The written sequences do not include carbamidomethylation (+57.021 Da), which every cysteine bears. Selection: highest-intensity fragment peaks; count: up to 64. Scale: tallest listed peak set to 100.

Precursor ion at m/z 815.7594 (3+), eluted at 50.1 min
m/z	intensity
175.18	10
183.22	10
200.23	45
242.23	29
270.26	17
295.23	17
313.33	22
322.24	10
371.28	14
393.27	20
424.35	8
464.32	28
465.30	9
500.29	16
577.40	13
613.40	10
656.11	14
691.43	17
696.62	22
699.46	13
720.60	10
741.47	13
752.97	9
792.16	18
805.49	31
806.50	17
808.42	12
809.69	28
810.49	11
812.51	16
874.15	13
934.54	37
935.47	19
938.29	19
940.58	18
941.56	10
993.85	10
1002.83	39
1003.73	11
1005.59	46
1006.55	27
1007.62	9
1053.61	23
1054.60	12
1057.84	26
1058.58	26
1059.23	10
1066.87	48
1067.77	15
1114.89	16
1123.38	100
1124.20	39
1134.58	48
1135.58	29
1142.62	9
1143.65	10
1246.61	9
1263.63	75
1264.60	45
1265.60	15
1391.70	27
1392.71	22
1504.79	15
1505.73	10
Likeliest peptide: AKLQEEIQLKEEAEN(deam)NLAAFR
Match confidence: weak
Close rivals: AKLQEEIQ(deam)LKEEAENNLAAFR (weak); AKLQEEIQLKEEAENN(deam)LAAFR (very weak)
Protein match: Desmin (DES, P17661); Protein positions: 192-212; Neutral mass: 2444.256 Da
Explained peaks, assuming the first:
1123.38,y(19)++
1066.87,y(18)++
200.23,b(2)
1002.83,y(17)++
464.32,y(4)
1006.55,y(9)
1053.61,b(9)
313.33,b(3)
393.27,y(3)
792.16,y(20)+++
940.58,b(8)
295.23,b(3)-H2O
691.43,y(6)
806.50,y(7)
812.51,b(7)
656.11,b(11)++
577.40,y(5)
874.15,y(15)++
699.46,b(6)
1054.60,b(9) 13C
808.42,y(14)-H2O++
175.18,y(1)
720.60,b(12)++
322.24,y(2)
183.22,b(2)-NH3
941.56,b(8) 13C
1246.61,y(11)-H2O
465.30,y(4) 13C
1007.62,y(9) 13C
424.35,b(4)-NH3

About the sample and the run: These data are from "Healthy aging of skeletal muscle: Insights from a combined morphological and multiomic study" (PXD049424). The sample material stems from Homo sapiens. Cryosections lysed in SDS buffer with sonication, reduced (TCEP), alkylated (IAA), S-Trap trypsin digestion; nano-LC C18 120 min gradient, DIA acquisition on Orbitrap with iRT standards; MaxQuant library-based LFQ. Recorded for this sample: material: skeletal muscle biopsy; clinical group: healthy (no neuromuscular disorder); extract: whole tissue protein lysate, tryptic digest. Protease for the digest: trypsin. Peptides were fragmented with HCD and the spectra were recorded on Orbitrap Fusion Lumos. Fragment tolerance: 0.5 m/z.